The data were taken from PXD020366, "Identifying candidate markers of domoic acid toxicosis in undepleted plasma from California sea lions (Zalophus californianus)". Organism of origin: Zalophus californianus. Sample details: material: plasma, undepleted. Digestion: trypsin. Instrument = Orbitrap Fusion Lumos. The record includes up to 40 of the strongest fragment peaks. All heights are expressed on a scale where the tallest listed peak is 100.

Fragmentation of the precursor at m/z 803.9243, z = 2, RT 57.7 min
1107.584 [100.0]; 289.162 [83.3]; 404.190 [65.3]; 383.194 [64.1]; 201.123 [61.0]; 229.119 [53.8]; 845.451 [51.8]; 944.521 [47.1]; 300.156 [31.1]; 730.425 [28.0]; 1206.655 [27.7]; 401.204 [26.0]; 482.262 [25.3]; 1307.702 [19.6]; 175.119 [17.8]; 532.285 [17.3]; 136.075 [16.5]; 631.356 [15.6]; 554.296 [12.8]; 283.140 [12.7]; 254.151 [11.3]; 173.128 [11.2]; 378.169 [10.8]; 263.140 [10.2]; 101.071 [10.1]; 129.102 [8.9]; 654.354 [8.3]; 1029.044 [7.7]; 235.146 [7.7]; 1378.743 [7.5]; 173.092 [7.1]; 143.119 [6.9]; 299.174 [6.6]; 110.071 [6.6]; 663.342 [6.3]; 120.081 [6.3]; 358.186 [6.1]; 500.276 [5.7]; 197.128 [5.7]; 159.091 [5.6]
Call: DLATVYVDVVKDGGR, firm, 99%
PTMs: none
Chemical formula: C70H115N19O24
Monoisotopic mass: 1605.8362 Da
Precursor mass error: -1.4 ppm
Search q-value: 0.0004
Protein match: Apolipoprotein A-I (APOA1, A0A6J2BWZ3)
Protein's organism: Zalophus californianus
Residues the ladder does not order: D1-L2
Peak assignments:
1107.584 [100.0] <y(10)>; 289.162 [83.3] <y(3)>; 404.190 [65.3] <y(4)>; 383.194 [64.1] <b(4)-H2O>; 201.123 [61.0] <a(2)>; 229.119 [53.8] <b(2)>; 845.451 [51.8] <y(8)>; 944.521 [47.1] <y(9)>; 300.156 [31.1] <b(3)>; 730.425 [28.0] <y(7)>; 1206.655 [27.7] <y(11)>; 401.204 [26.0] <b(4)>; 482.262 [25.3] <b(5)-H2O>; 1307.702 [19.6] <y(12)>; 175.119 [17.8] <y(1)>; 532.285 [17.3] <y(5)>; 136.075 [16.5] <Y immonium>; 631.356 [15.6] <y(6)>; 554.296 [12.8] <y(10)^2>; 283.140 [12.7] <unassigned>; 254.151 [11.3] <unassigned>; 173.128 [11.2] <unassigned>; 378.169 [10.8] <YVD internal>; 263.140 [10.2] <VY internal>; 101.071 [10.1] <unassigned>; 129.102 [8.9] <unassigned>; 654.354 [8.3] <y(12)^2>; 1029.044 [7.7] <unassigned>; 235.146 [7.7] <VY-CO internal>; 1378.743 [7.5] <y(13)>; 173.092 [7.1] <AT internal>; 143.119 [6.9] <unassigned>; 299.174 [6.6] <unassigned>; 110.071 [6.6] <unassigned>; 663.342 [6.3] <b(6)>; 120.081 [6.3] <unassigned>; 358.186 [6.1] <unassigned>; 500.276 [5.7] <b(5)>; 197.128 [5.7] <unassigned>; 159.091 [5.6] <unassigned>